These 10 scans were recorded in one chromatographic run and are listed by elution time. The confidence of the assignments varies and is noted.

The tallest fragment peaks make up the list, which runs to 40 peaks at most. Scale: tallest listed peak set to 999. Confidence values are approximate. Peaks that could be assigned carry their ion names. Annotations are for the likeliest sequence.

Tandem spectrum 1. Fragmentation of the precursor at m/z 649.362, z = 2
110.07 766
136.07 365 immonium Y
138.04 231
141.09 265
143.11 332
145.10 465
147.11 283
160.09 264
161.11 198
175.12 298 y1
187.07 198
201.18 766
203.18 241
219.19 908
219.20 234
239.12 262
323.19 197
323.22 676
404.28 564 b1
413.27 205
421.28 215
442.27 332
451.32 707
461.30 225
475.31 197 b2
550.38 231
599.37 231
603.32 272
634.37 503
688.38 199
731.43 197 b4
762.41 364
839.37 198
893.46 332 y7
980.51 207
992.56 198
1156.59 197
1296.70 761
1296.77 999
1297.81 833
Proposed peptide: (itraq8)-VAQQYVER picked at isotope +1 55%; alternatively another sequence or form 45%

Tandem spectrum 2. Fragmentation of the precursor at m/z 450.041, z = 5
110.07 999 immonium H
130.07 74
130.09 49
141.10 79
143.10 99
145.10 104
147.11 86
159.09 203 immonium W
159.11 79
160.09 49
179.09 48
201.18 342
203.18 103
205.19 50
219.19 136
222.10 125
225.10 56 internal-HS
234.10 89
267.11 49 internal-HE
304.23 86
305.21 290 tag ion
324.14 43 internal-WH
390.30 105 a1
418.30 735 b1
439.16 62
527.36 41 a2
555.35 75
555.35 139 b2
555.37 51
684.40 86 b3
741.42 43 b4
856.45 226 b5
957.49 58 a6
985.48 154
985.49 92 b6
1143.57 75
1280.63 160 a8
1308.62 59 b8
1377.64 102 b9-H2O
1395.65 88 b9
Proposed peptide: (itraq8)-LHEGDEWHSVGGSVK(itraq8) picked at isotope +1 99%

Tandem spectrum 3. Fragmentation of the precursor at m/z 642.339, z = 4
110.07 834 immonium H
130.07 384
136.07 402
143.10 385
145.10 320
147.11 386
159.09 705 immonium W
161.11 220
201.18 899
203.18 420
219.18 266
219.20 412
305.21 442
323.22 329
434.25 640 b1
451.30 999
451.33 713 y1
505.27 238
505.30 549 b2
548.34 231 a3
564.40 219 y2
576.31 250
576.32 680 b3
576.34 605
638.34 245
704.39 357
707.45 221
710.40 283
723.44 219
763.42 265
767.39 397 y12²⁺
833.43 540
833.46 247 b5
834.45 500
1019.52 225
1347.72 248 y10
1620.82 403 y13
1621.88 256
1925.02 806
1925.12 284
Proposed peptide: (itraq8)-EAAWAISN(deam)ATSGGSHEQIK(itraq8) 65%; alternatively (itraq8)-EAAWAISNATSGGSHEQIK(itraq8) picked at isotope +1 10%; alternatively another sequence or form 25%
Deamidation and a 13C precursor both add about 1 Da.

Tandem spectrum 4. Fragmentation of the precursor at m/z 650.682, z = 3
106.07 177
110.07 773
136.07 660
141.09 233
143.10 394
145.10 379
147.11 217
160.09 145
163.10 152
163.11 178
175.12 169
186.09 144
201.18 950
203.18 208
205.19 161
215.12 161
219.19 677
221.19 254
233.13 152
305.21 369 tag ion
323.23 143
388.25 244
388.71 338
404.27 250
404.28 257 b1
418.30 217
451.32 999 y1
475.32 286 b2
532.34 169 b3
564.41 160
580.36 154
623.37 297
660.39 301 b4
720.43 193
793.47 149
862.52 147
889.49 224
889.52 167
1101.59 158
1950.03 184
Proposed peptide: (itraq8)-VAGQAGSDEFVMK(itraq8) picked at isotope +3 50%; alternatively another sequence or form 50%

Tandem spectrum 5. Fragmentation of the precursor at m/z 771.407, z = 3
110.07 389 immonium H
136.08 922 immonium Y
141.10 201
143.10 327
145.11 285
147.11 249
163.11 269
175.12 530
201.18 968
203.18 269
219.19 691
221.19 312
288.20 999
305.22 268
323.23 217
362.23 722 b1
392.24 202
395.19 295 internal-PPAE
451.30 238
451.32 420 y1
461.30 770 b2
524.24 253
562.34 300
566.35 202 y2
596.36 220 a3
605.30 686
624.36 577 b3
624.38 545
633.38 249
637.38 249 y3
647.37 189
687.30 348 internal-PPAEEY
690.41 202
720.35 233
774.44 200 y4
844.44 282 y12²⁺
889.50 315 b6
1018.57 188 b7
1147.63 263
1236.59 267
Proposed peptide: (itraq8)-GVYPPAEEYINHADK(itraq8) picked at isotope +1 85%; alternatively (itraq8)-GVYPPAEEYIN(deam)HADK(itraq8) 10%
Deamidation and a 13C precursor both add about 1 Da.

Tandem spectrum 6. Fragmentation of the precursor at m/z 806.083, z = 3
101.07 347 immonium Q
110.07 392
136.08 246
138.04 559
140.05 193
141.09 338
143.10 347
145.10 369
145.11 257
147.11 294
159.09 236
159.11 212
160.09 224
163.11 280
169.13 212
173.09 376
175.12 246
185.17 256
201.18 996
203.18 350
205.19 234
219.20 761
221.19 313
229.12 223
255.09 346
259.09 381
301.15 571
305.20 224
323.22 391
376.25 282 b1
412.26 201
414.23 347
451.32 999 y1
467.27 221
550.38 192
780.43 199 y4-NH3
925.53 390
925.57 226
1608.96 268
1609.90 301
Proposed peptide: (itraq8)-AISDGADVIDC(cam)PVQMSK(itraq8) picked at isotope +2 20%; alternatively (itraq8)-AISDGADVIDC(cam)PVQ(deam)MSK(itraq8) picked at isotope +1 5%; alternatively another sequence or form 75%
Deamidation and a 13C precursor both add about 1 Da.

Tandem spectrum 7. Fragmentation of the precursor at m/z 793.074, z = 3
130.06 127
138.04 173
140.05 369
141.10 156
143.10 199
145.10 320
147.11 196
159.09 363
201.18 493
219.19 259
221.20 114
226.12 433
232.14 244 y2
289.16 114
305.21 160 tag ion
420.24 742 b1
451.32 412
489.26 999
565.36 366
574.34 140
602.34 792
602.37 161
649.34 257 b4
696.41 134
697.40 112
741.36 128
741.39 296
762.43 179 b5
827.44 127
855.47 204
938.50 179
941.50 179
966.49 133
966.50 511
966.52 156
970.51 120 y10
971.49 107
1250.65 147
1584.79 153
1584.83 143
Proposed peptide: (itraq8)-DGTALTSQLSEPAGIVEGN(deam)GR 35%; alternatively another sequence or form 65%

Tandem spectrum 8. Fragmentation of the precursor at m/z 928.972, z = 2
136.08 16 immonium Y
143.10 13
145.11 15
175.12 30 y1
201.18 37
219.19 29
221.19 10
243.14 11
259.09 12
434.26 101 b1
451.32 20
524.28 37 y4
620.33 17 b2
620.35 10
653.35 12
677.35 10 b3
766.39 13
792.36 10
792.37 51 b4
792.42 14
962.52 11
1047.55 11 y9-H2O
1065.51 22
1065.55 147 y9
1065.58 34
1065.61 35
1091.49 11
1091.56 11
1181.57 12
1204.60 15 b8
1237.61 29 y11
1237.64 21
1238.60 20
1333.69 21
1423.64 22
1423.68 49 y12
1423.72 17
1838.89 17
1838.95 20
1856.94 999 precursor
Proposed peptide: (itraq8)-EWGN(deam)GLEIEYVSR 99%

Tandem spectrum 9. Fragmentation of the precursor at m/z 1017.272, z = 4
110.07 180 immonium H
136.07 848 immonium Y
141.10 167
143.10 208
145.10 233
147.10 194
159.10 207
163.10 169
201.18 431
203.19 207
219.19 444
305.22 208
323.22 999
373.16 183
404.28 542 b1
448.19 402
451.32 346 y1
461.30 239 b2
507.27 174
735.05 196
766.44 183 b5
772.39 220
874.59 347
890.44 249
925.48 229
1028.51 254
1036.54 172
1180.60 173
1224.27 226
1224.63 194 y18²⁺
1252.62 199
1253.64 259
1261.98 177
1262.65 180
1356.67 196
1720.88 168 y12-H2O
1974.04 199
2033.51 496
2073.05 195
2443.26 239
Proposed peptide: (itraq8)-VGFSASSGNQYQSHSVLSWSFYSGLYYIGHK(itraq8) picked at isotope +1 50%; alternatively (itraq8)-VGFSASSGN(deam)QYQSHSVLSWSFYSGLYYIGHK(itraq8) 5%; alternatively another sequence or form 45%
Deamidation and a 13C precursor both add about 1 Da.

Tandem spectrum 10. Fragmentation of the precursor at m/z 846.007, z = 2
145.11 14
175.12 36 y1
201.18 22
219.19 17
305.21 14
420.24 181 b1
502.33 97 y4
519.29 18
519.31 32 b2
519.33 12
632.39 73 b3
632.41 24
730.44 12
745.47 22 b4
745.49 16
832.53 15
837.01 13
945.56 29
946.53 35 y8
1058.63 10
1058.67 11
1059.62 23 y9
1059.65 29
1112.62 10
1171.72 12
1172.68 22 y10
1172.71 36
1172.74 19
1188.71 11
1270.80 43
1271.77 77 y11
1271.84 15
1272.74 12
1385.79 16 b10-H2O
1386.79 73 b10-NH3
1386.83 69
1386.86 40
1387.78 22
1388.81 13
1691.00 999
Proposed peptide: (itraq8)-DVLLSLQ(deam)DLTLR 80%; alternatively (itraq8)-DVLLSLQDLTLR picked at isotope +1 10%
Deamidation and a 13C precursor both add about 1 Da.

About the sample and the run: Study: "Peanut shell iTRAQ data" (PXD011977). In terms of species, the sample is from Arachis hypogaea. Recorded for this sample: run type: fraction series; material: shell; extract: high-pH reversed-phase peptide fraction; itraq channels: mixed treatment conditions. enzyme=trypsin. The mass spectrometer used for acquisition was TripleTOF 5600.